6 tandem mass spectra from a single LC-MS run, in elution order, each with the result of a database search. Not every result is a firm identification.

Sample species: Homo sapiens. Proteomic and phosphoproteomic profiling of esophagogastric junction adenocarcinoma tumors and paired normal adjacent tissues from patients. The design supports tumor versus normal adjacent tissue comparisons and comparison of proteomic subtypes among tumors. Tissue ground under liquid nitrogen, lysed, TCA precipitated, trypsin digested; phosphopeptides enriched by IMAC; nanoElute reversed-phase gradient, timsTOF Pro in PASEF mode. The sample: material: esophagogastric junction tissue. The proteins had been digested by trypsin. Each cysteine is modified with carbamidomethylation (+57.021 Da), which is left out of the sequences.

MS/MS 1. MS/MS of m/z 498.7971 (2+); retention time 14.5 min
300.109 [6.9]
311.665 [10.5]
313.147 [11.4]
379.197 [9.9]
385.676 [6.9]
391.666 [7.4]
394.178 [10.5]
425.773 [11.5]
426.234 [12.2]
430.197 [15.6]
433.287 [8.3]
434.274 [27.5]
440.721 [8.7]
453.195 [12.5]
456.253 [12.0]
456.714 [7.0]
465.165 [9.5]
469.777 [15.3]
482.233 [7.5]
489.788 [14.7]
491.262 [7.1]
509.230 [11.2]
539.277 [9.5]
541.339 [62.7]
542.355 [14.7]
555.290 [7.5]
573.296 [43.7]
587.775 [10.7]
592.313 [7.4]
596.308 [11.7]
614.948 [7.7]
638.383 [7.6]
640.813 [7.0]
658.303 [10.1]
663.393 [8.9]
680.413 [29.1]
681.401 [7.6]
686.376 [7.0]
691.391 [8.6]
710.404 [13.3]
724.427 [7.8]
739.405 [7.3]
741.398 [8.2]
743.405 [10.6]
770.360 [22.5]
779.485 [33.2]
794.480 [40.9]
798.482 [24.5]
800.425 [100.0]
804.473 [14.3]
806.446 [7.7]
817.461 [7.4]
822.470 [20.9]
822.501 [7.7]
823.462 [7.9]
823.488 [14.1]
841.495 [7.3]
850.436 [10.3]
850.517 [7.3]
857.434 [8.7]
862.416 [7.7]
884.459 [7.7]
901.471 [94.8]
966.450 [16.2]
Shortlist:
* EAVRPGVLR | 55%
Interpreted peaks: 425.77: y8-NH3++, 434.27: y8++, 456.25: b4, 489.79: p-H2O++, 541.34: y5, 592.31: b6-H2O, 680.41: y6-NH3, 691.39: b7-H2O, 779.49: y7-NH3, 804.47: b8-H2O, 822.47: b8, 850.52: y8-NH3

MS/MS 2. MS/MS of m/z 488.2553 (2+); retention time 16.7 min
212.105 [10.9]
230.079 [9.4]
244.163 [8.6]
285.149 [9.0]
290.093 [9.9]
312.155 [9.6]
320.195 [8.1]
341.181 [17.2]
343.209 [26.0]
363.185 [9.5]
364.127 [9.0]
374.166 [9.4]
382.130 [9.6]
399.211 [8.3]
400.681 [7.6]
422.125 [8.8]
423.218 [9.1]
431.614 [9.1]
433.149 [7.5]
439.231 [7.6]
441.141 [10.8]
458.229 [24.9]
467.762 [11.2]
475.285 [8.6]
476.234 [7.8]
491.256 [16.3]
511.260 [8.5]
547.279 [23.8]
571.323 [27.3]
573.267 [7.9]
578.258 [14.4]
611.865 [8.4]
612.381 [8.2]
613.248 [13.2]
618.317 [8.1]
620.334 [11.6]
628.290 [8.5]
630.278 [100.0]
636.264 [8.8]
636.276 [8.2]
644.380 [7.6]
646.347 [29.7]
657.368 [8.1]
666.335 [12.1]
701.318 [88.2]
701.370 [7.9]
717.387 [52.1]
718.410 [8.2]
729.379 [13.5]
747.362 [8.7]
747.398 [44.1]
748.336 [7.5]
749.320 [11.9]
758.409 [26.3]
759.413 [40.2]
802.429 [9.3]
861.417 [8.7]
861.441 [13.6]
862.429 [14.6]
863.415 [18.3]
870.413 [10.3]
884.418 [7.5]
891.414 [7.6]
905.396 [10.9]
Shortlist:
* IDTVGTDVR | 85%
From protein: Myocilin (MYOC, Q99972)
Interpreted peaks: 312.16: b3-H2O, 547.28: y5, 646.35: y6, 729.38: y7-H2O, 747.40: y7, 862.43: y8

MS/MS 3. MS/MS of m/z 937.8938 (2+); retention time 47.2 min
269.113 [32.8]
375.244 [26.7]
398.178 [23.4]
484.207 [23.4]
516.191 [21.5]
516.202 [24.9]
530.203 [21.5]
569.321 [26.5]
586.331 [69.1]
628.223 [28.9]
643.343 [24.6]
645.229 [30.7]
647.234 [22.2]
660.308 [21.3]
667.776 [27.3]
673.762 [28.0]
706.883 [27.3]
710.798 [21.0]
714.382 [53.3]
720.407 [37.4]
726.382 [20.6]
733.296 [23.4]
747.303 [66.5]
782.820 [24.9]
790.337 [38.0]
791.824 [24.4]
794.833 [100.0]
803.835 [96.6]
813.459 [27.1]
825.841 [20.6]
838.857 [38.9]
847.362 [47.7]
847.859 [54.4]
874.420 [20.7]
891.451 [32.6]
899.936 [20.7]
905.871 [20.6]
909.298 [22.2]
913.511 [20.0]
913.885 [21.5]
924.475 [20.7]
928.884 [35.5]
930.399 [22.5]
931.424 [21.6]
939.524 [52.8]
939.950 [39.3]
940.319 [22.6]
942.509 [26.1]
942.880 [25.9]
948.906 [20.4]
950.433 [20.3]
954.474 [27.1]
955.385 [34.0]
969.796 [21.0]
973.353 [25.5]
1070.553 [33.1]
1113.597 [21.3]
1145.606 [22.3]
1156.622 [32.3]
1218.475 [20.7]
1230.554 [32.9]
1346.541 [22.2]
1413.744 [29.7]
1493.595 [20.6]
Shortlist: none found

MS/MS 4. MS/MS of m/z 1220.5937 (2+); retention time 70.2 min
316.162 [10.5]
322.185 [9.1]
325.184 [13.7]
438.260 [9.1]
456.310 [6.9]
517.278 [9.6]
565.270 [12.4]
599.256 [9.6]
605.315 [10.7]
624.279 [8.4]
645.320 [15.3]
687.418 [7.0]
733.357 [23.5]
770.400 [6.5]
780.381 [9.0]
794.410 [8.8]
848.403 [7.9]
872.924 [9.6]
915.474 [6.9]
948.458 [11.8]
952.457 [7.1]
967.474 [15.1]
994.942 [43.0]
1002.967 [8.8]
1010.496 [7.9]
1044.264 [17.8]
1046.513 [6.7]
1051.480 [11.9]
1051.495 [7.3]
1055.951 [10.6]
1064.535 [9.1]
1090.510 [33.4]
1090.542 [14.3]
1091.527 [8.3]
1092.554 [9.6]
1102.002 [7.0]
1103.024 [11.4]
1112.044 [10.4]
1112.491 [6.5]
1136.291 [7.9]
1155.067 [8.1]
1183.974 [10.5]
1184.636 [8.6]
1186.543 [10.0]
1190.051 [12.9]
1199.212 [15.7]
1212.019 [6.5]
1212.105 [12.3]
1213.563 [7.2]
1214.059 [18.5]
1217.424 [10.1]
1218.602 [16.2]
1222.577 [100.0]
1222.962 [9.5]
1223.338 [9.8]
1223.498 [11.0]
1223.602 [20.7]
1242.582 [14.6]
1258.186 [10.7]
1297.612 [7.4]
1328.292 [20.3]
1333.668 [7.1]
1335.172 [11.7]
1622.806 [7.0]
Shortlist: unknown

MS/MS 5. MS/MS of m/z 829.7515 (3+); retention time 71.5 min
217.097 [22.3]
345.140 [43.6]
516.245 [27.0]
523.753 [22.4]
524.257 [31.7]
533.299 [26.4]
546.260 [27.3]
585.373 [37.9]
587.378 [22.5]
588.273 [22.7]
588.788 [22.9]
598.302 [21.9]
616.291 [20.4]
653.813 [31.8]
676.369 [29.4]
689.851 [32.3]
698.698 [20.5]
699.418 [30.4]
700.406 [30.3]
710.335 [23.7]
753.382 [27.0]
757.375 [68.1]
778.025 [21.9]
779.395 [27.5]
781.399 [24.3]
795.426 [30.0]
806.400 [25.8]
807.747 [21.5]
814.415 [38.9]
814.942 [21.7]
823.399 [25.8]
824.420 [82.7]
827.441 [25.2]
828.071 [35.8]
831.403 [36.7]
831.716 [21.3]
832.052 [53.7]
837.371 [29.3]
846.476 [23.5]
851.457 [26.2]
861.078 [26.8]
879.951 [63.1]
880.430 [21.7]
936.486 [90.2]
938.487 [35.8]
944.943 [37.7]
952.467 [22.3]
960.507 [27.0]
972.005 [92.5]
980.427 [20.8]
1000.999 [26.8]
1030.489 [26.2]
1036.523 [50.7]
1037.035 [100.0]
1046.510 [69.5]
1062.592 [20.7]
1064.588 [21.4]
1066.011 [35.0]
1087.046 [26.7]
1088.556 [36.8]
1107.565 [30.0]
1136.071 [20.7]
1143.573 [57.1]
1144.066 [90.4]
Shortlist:
* TVNTEALMTVFHPQNLETLNSK | 90%
From protein: TBC1 domain family member 8B (TBC1D8B, Q0IIM8)
Interpreted peaks: 345.14: int NTE, 616.29: b6, 814.42: y14++, 879.95: y15++, 936.49: y16++, 972.01: y17++, 1036.52: y18++, 1087.05: y19++, 1144.07: y20++

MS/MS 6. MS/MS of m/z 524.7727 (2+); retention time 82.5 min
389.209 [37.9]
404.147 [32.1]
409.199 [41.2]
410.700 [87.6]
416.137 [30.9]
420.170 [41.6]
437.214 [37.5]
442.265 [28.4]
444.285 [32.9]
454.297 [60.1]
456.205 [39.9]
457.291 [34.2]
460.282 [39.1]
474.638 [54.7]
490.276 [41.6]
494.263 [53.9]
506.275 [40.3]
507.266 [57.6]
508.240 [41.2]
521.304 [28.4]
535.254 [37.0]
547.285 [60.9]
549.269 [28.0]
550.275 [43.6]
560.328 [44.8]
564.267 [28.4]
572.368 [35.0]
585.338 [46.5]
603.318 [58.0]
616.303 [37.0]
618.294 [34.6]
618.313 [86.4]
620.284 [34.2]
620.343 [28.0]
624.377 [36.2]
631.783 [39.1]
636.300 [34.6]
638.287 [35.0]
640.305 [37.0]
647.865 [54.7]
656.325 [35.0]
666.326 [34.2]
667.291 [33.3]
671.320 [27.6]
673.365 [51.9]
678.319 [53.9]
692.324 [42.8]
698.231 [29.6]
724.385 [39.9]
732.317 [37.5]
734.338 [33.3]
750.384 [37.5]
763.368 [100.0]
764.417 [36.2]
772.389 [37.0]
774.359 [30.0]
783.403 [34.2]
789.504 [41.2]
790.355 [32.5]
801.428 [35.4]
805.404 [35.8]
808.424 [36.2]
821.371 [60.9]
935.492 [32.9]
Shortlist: not identified